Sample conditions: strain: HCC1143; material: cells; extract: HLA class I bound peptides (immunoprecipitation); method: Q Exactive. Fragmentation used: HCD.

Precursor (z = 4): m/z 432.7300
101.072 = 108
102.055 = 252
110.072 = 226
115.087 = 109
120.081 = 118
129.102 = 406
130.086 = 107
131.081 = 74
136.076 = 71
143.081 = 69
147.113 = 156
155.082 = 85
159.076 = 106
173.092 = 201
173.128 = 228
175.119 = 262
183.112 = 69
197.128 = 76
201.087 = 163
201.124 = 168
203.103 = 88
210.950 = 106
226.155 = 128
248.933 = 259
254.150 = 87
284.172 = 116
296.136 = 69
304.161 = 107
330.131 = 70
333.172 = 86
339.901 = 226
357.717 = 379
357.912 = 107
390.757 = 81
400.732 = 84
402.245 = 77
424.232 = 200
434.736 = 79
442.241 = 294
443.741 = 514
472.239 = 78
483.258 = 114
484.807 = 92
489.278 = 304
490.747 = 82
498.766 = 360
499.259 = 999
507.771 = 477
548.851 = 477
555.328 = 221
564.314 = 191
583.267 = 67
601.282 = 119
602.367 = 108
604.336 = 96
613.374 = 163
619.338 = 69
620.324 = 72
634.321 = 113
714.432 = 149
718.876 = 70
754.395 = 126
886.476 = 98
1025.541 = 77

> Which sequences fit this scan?
#1 LSAAEEIQGDGPKKER [0.99]

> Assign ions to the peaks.
ion	m/z
imm Q	101.07
imm E	102.06
internal-AA-CO	115.09
internal-SA-CO	131.08
internal-AA	143.08
internal-GP	155.08
internal-SA	159.08
internal-AE-CO	173.09
a2	173.13
y1	175.12
b2-H2O	183.11
internal-AE	201.09
b2	201.12
internal-PK	226.16
b3-H2O	254.15
y2	304.16
internal-AEE	330.13
y6++	357.72
y8-H2O++	434.74
y8++	443.74
b5	472.24
y9-H2O++	498.77
y9-NH3++	499.26
y9++	507.77
y10++	564.31
b6-H2O	583.27
b6	601.28
y11-NH3++	620.32
y6	714.43
y8	886.48

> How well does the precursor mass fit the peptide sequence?
Error in ppm: +3.4 (calculated m/z 432.7285).

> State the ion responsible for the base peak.
The ion y9-NH3++ gives the peak at m/z 499.259; it corresponds to the last 9 residues (QGDGPKKER), charge 2+ after loss of ammonia.